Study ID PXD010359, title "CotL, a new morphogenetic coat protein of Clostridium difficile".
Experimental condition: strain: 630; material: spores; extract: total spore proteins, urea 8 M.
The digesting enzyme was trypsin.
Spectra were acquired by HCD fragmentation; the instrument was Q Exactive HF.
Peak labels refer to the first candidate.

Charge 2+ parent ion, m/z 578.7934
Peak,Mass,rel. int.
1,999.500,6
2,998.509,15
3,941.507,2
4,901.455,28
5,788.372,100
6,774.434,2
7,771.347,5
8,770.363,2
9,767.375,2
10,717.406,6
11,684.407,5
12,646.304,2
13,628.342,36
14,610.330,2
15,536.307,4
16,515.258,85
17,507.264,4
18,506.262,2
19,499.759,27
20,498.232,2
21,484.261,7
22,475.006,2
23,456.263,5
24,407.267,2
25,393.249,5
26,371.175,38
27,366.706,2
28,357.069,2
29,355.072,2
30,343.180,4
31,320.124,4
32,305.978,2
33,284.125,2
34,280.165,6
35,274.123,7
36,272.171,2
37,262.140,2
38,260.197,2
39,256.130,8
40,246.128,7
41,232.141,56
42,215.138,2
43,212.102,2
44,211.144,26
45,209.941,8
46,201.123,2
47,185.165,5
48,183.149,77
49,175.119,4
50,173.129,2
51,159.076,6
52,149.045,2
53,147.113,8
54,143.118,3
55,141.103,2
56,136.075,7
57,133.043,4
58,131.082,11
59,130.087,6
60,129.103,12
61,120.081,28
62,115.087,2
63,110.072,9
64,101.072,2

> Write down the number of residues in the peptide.
Length: 11 residues.

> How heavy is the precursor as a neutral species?
Neutral mass = 2 × (m/z − 1.00728) = 1155.572 Da.

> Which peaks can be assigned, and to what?
131.08,a2
133.04,Imm-C(cam)
159.08,b2
175.12,y1
183.15,int PI-CO
211.14,int PI
232.14,y2
246.13,int IC(+57.02)-CO
256.13,b3
274.12,int IC(+57.02)
284.13,int PAD
371.18,int PIC(+57.02)
484.26,int PIC(+57.02)L
498.23,y5-NH3
499.76,y9++
515.26,y5
610.33,y6-H2O
628.34,y6
770.36,y7-H2O
771.35,y7-NH3
788.37,y7
901.46,y8
998.51,y9

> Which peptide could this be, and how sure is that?
SAPIC(+57.02)LPADGR, probability 0.99

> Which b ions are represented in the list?
b2 and b3.

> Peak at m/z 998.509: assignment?
m/z 998.509 is due to y9, that is, the last 9 residues (PICLPADGR), charge 1+.

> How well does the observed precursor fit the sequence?
The m/z should be 578.7926 in theory, so the error is +1.4 ppm.